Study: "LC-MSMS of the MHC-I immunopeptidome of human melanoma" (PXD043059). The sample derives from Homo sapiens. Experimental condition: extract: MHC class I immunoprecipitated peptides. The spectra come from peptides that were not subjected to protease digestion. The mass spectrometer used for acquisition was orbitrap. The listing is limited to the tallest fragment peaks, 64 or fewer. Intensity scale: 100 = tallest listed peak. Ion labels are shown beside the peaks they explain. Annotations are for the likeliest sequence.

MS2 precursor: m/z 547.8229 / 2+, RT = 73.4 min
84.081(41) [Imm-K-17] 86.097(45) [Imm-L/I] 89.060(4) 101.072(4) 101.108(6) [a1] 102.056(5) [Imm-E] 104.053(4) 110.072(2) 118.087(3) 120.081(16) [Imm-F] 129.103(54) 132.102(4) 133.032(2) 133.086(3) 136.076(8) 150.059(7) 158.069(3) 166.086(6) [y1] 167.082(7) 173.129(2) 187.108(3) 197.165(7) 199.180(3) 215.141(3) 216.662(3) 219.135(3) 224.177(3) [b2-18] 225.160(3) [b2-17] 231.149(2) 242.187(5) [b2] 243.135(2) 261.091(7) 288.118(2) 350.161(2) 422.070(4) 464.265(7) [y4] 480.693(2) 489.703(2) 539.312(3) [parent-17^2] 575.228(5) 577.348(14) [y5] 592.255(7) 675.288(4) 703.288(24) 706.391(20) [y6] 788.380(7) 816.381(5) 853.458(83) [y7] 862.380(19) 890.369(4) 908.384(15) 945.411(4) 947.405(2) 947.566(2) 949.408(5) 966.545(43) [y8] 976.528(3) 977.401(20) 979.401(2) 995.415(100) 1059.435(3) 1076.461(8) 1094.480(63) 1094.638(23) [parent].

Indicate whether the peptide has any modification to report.
No modification to report.

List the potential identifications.
KLFELARAF (secure, 99%)

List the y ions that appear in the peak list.
y1, y4, y5, y6, y7 and y8.

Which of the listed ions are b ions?
b2.

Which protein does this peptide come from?
CUE domain-containing protein 1 (CUEDC1, Q9NWM3), residues 318 to 326.